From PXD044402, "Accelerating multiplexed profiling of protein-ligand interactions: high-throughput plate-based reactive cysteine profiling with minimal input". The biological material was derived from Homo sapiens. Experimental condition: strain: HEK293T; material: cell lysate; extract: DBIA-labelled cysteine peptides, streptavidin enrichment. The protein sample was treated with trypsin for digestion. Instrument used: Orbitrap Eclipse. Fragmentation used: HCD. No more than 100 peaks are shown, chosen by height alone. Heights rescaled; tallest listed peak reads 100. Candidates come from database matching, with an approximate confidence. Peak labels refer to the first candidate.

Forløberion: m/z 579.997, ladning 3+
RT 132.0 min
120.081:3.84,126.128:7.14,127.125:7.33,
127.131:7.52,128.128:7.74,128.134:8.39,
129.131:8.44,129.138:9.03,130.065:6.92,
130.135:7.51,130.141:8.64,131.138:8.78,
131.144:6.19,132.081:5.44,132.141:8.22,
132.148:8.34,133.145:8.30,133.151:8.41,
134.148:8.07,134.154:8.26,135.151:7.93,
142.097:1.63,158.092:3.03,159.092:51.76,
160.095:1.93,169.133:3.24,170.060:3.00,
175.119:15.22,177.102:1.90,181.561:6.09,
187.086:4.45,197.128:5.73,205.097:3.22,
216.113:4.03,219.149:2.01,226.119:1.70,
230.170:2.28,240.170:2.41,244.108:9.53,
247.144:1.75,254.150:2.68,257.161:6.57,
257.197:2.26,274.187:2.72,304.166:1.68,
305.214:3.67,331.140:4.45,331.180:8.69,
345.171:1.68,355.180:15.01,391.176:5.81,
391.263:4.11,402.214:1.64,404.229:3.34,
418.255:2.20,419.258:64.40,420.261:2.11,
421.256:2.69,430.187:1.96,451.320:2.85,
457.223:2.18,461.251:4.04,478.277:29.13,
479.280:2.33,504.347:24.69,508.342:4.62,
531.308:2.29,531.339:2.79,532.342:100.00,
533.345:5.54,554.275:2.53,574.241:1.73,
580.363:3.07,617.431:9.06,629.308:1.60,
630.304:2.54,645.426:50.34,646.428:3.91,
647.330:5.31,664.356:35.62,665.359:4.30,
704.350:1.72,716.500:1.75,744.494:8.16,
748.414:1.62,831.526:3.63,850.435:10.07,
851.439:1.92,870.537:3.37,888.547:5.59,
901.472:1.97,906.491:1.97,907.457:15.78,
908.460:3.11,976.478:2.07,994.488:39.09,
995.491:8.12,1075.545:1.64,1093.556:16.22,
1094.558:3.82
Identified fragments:
mz,ion
175.119,y1 +R
274.187,y2 +V
421.256,y3 +F
478.277,y4 +G
664.356,y5 +W
850.435,y6 +W
907.457,y7 +G
994.488,y8 +S
1093.556,y9 +V
419.258,b1 +(tmtpro)-N
532.342,b2 +L
645.426,b3 +L
744.494,b4 +V
831.526,b5 +S
888.547,b6 +G
158.092,y1-NH3
257.161,y2-NH3
404.229,y3-NH3
461.251,y4-NH3
647.330,y5-NH3
976.478,y8-H2O
1075.545,y9-H2O
870.537,b6-H2O
391.263,a1
504.347,a2
617.431,a3
716.500,a4
177.102,internal GF-CO
205.097,internal GF
216.113,internal GW-CO
219.149,internal FV-CO
244.108,internal GW
247.144,internal FV
304.166,internal GFV
331.140,internal SGW
391.176,internal WGF
430.187,internal GWW
120.081,Imm-F
159.092,Imm-W
305.214,intact tag
126.128,reporter
127.125,reporter
127.131,reporter
128.128,reporter
128.134,reporter
129.131,reporter
129.138,reporter
130.135,reporter
130.141,reporter
131.138,reporter
131.144,reporter
132.141,reporter
132.148,reporter
133.145,reporter
133.151,reporter
134.148,reporter
134.154,reporter
135.151,reporter
160.095,Imm-W isotope
420.261,b1 isotope
479.280,y4 isotope
533.345,b2 isotope
646.428,b3 isotope
665.359,y5 isotope
851.439,y6 isotope
908.460,y7 isotope
995.491,y8 isotope
1094.558,y9 isotope
Leading candidate: (tmtpro)-NLLVSGWWGFVR
Chance of being right: 0.99
Molecular formula: C78[13C]7H125N19[15N]2O18
Monoisotopic mass: 1736.9687 Da
Backbone bonds with an ion: 11 of 11
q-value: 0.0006
Precursor neutral mass: 1736.969 Da
Order not fixed by the main ion series: none